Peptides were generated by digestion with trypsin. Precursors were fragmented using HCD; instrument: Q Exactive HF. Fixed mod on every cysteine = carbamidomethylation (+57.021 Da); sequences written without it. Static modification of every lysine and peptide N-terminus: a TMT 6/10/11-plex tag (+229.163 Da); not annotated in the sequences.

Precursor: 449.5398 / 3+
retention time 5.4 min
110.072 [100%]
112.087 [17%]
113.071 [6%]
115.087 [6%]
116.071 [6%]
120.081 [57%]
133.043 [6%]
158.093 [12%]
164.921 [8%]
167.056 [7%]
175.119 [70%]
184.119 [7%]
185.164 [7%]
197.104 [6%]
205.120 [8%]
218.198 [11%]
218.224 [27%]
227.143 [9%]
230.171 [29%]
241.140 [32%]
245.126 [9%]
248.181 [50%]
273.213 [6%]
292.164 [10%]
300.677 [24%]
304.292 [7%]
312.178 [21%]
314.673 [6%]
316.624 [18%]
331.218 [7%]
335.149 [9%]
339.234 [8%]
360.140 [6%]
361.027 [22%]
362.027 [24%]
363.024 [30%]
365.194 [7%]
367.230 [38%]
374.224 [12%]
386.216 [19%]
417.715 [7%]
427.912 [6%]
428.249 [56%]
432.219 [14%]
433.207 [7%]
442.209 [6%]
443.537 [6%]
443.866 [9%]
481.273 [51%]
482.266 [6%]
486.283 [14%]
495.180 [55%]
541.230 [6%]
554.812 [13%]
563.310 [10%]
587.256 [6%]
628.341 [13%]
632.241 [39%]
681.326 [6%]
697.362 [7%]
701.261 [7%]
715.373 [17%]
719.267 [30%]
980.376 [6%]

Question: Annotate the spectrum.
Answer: y1+ +R = 175.119, y2+ +C = 335.149, y3+ +C = 495.180, y4+ +H = 632.241, y4++ = 316.624, y5+ +S = 719.267, y5++ = 360.140, y7+ +NF = 980.376, b1+ +H = 367.230, b1++ = 184.119, b2+ +N = 481.273, b2++ = 241.140, b3+ +F = 628.341, b3++ = 314.673, b4+ +S = 715.373, y1-NH3+ = 158.093, y5-H2O+ = 701.261, b4-H2O+ = 697.362, b5-H2O++ = 417.715, a1+ = 339.234, precursor-H2O+++ = 443.537, precursor-NH3+++ = 443.866, immonium H = 110.072, immonium R-NH3 = 112.087, immonium F = 120.081, immonium C(cam) = 133.043, cleaved tag = 230.171

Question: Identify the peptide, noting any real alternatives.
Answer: HNFSHCCR (secure, 99%)

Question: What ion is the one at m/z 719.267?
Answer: The peak at m/z 719.267 is the ion y5+, which here means the last 5 residues (SHCCR), charge 1+.